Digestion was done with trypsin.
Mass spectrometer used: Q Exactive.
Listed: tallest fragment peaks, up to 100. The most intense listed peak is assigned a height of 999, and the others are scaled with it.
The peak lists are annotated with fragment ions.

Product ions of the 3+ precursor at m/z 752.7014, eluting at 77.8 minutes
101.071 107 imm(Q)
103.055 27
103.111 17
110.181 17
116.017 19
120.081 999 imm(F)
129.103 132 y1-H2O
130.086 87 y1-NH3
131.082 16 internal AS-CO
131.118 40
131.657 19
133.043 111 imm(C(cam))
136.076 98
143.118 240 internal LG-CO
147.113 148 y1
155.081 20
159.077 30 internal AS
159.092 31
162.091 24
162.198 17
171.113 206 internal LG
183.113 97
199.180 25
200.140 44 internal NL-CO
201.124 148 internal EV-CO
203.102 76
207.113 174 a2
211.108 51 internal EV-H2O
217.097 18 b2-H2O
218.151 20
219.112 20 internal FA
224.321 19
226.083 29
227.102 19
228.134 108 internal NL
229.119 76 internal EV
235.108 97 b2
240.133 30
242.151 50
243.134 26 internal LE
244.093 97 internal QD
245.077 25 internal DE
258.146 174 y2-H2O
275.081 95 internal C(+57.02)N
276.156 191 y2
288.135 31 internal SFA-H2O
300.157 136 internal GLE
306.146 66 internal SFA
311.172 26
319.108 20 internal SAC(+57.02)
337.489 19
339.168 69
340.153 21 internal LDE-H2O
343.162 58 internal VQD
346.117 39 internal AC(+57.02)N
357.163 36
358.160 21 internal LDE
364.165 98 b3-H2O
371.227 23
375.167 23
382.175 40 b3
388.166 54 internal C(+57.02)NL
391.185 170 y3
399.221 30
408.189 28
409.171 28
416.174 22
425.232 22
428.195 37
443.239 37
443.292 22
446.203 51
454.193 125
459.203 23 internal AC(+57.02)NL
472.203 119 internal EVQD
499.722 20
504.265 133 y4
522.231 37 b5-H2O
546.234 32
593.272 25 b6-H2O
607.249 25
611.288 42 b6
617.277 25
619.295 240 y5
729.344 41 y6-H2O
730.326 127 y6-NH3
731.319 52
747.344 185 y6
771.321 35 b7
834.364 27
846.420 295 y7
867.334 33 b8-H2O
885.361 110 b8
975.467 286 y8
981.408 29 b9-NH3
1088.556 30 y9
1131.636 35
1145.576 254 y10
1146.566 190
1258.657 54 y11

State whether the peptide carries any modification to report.
Yes, it carries carbamidomethylation on C7.

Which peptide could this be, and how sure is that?
FSFASAC(+57.02)NLLGLEVQDLDEK, 99%